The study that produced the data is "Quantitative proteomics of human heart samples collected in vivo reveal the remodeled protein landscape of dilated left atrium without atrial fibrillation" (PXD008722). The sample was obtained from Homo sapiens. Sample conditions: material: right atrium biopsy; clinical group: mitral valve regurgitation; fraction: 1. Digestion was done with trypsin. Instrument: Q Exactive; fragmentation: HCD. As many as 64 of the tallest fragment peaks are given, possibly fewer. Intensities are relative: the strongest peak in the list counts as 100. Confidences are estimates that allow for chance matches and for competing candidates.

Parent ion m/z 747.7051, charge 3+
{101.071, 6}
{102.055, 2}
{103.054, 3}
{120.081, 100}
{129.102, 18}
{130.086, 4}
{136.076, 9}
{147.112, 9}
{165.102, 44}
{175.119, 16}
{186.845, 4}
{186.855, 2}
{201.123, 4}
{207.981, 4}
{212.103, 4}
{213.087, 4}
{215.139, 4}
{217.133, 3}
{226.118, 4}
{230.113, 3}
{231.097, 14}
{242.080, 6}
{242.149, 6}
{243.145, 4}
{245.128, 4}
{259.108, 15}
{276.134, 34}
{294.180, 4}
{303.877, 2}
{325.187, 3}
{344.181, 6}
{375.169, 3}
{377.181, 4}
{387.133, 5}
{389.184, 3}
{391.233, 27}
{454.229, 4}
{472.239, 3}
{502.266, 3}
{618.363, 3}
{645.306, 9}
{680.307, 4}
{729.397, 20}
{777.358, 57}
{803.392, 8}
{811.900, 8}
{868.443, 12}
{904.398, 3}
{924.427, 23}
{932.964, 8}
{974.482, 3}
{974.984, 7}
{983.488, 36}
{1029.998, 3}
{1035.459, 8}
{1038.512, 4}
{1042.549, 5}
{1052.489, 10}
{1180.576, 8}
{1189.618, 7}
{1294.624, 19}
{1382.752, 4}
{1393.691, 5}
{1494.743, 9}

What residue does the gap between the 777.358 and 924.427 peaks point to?
gap=147.069; residue=phenylalanine (F); residue mass=147.068

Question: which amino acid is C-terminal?
Lysine (K).

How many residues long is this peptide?
18 amino acid residues.

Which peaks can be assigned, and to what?
Q immonium: 101.071
E immonium: 102.055
F immonium: 120.081
y1-H2O: 129.102
y1-NH3: 130.086
y1: 147.112
int TV: 201.123
int QT-H2O: 212.103
int TE-H2O: 213.087
int FP-CO: 217.133
int QT: 230.113
int TE: 231.097
int IQ: 242.149
int NK: 243.145
int FP: 245.128
b2-NH3: 259.108
b2: 276.134
y2: 294.180
int TEI: 344.181
b3: 377.181
int PC(+57.02)E: 387.133
y6²⁺: 389.184
y3: 391.233
int QTEI: 472.239
y4-H2O: 502.266
y5: 680.307
y6: 777.358
y13-NH3²⁺: 803.392
y13²⁺: 811.900
y14²⁺: 868.443
y7: 924.427
y15²⁺: 932.964
y16-NH3²⁺: 974.984
y16²⁺: 983.488
y8-NH3: 1035.459
y17-H2O²⁺: 1038.512
y8: 1052.489
y9: 1180.576
b10: 1189.618
y10: 1294.624
y11: 1393.691
y12: 1494.743

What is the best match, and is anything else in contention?
1. FQTEIQTVNKQFPC(+57.02)EPFK: very strong

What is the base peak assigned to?
Ion F immonium is the peak at m/z 120.081: the immonium ion of phenylalanine.

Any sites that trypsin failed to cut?
1 found, after K10.